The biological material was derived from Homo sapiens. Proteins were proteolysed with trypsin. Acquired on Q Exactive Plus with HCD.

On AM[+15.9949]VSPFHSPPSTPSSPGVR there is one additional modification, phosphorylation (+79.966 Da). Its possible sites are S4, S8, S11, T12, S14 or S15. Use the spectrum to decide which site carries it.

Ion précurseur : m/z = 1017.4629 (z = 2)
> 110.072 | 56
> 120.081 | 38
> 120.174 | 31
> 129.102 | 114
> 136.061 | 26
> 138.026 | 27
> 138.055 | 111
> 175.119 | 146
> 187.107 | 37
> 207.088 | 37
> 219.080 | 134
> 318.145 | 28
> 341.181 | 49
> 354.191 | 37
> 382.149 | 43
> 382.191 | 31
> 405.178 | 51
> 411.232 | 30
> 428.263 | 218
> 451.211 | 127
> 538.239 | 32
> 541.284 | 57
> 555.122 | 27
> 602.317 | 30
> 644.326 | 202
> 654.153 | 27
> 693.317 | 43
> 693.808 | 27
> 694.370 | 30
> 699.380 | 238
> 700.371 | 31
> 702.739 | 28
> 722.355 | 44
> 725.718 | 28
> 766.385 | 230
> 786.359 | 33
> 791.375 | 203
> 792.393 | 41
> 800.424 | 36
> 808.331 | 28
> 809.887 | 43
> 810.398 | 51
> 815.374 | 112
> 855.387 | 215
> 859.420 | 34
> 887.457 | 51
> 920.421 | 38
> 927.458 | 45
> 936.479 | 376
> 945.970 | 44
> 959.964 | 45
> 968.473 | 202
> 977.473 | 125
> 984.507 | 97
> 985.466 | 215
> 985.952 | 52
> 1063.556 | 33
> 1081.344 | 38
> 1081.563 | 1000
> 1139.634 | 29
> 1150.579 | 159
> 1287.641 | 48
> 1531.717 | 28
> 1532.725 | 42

It is on S8, making the peptide AM[+15.9949]VSPFHS[+79.9663]PPSTPSSPGVR. y11++ at 541.284, y10 at 984.507 and y11 at 1081.563 will fit S8 but will not fit S11. It is S8, and not S4, that fits b4 at 405.178, y13++ at 693.317 and y15++ at 815.374. S8 fits y11++ at 541.284, y10 at 984.507 and y11 at 1081.563; the alternative, T12, fails to.

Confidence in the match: 99%
Fragment assignments: 175.119: y1 | 428.263: y4 | 699.380: y7 | 800.424: y8 | 887.457: y9 | 984.507: y10 | 1081.563: y11 | 541.284: y11++ | 693.317: y13++ | 815.374: y15++ | 219.080: b2 | 318.145: b3 | 405.178: b4 | 786.359: b7 | 411.232: y4-NH3 | 1063.556: y11-H2O | 1150.579: y12-H3PO4 | 1287.641: y13-H3PO4 | 644.326: y13-H3PO4++ | 766.385: y15-H3PO4++ | 341.181: b4-CH4SO | 855.387: b8-H3PO4 | 968.473: precursor-H3PO4++ | 985.466: precursor-CH4SO++ | 187.107: internal VS | 110.072: imm H | 120.081: imm F